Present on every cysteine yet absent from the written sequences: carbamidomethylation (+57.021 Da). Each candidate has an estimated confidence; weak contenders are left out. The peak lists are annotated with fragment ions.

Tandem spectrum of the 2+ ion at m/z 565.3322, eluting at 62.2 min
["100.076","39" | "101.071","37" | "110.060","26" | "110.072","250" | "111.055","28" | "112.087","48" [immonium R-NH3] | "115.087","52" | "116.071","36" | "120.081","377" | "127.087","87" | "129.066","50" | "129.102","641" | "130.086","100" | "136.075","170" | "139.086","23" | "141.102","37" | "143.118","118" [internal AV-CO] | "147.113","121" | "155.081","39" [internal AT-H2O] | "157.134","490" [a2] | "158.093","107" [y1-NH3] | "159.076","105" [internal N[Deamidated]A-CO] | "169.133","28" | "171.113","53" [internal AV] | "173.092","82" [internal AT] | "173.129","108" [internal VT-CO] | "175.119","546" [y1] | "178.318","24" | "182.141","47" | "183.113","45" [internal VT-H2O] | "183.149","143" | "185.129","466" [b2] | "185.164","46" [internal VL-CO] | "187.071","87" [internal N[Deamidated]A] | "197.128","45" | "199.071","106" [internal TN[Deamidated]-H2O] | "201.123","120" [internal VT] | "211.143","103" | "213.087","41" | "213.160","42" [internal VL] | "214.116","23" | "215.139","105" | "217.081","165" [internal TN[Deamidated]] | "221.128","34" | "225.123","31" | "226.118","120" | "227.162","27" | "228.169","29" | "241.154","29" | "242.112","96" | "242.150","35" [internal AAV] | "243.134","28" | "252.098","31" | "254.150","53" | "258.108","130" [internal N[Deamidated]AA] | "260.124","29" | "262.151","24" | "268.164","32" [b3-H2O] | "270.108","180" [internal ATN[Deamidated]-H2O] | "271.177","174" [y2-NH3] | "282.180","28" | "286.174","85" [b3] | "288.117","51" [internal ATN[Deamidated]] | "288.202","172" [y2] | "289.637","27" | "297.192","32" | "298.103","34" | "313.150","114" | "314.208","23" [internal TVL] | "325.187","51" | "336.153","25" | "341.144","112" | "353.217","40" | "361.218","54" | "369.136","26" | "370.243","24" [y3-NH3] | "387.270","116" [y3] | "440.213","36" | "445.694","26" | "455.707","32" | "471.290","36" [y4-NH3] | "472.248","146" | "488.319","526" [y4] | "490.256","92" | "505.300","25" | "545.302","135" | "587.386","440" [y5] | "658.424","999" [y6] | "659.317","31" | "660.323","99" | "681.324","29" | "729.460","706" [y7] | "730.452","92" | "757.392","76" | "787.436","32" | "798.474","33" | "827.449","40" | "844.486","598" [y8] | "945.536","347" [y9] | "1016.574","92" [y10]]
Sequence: LATN[Deamidated]AAVTVLR (very high, 99%)
Molecular formula: C49H88N14O16 | Theoretical neutral mass: 1128.6503 Da | Precursor mass error: -0.4 ppm | Bond coverage: 10 of 10 | Source protein: T-complex protein 1 subunit theta (CCT8, P50990) | Residues: 510-520 | Protein's organism: Homo sapiens | Measured neutral mass: 1128.650 Da | Residues whose order the peaks leave open: none

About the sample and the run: Taxon: Homo sapiens. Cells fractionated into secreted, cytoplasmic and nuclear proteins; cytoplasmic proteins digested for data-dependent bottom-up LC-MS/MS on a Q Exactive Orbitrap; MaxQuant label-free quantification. Experimental condition: strain: HUVEC (primary human umbilical vein endothelial cells); material: endothelial cells; extract: cytoplasmic protein fraction; treatment: untreated control; method: Q Exactive, data-dependent acquisition, label-free. Digestion: trypsin. Fragmented by HCD.